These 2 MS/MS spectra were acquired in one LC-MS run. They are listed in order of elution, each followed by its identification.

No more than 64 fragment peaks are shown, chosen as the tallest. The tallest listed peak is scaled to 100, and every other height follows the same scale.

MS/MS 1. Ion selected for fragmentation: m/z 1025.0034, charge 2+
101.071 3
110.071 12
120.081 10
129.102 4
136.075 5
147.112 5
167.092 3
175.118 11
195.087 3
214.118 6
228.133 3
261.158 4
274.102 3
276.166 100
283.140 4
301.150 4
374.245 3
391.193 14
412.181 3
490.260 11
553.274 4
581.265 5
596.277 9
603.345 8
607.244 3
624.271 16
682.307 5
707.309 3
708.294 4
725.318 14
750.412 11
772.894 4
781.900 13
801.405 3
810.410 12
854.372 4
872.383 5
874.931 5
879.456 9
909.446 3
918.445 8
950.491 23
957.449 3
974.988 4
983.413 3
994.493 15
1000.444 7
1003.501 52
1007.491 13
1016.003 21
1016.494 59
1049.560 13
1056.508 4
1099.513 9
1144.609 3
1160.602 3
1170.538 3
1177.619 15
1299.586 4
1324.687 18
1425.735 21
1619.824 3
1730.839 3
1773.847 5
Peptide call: [Carbamyl]-GLSEGHTFQVAEFIVDTR 0.99
Error: -2.0 ppm; Explained intensity: 80%; Bond coverage: 17 of 17; Observed mass: 2047.992 Da; Order taken from the database: none
Peak assignments: 175.12 [y1], 276.17 [y2], 391.19 [y3], 490.26 [y4], 603.35 [y5], 750.41 [y6], 879.46 [y7], 950.49 [y8], 1049.56 [y9], 1177.62 [y10], 1324.69 [y11], 1425.74 [y12], 781.90 [y13(2+)], 1619.82 [y14], 810.41 [y14(2+)], 874.93 [y15(2+)], 918.45 [y16(2+)], 974.99 [y17(2+)], 214.12 [b2], 301.15 [b3], 624.27 [b6], 725.32 [b7], 872.38 [b8], 1000.44 [b9], 1099.51 [b10], 1299.59 [b12], 1773.85 [b16], 772.89 [y13-18(2+)], 801.41 [y14-18(2+)], 1730.84 [y15-18], 909.45 [y16-18(2+)], 283.14 [b3-18], 412.18 [b4-18], 707.31 [b7-18], 854.37 [b8-18], 983.41 [b9-17], 596.28 [a6], 1016.00 [p-18(2+)], 1016.49 [p-17(2+)], 167.09 [internal GH-28], 195.09 [internal GH], 228.13 [internal QV], 261.16 [internal FI], 274.10 [internal SEG], 101.07 [imm Q], 110.07 [imm H], 120.08 [imm F]

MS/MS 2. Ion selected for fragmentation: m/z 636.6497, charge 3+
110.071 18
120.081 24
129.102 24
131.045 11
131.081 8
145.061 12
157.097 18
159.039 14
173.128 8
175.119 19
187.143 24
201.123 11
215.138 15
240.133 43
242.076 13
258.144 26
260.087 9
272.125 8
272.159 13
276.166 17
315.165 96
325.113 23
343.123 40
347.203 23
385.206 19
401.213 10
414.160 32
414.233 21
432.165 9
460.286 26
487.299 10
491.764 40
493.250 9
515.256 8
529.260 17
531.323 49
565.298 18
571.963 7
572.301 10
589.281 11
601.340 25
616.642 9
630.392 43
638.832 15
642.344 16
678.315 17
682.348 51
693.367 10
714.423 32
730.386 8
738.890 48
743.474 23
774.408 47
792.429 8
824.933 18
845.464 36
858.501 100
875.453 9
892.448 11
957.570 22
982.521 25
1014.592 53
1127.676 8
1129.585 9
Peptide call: [Carbamyl]-DTTALSFFHMLNGAALR 0.99
Error: -4.6 ppm; Explained intensity: 42%; Bond coverage: 13 of 16; Observed mass: 1906.927 Da; Order taken from the database: G13-L16
Peak assignments: 175.12 [y1], 487.30 [y5], 601.34 [y6], 714.42 [y7], 845.46 [y8], 982.52 [y9], 491.76 [y9(2+)], 1129.59 [y10], 565.30 [y10(2+)], 638.83 [y11(2+)], 682.35 [y12(2+)], 738.89 [y13(2+)], 774.41 [y14(2+)], 824.93 [y15(2+)], 875.45 [y16(2+)], 159.04 [b1], 260.09 [b2], 242.08 [b2-18], 343.12 [b3-18], 414.16 [b4-18], 131.05 [a1], 173.13 [internal LS-28], 201.12 [internal LS], 272.16 [internal ALS], 529.26 [internal FHML], 110.07 [imm H], 120.08 [imm F]

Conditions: The material is from Homo sapiens. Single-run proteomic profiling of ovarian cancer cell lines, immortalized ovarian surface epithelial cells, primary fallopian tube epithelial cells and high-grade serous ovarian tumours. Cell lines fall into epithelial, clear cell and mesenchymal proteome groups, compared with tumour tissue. The sample: material: cell line; strain: 59M. Digestion: trypsin. Fragmentation | HCD.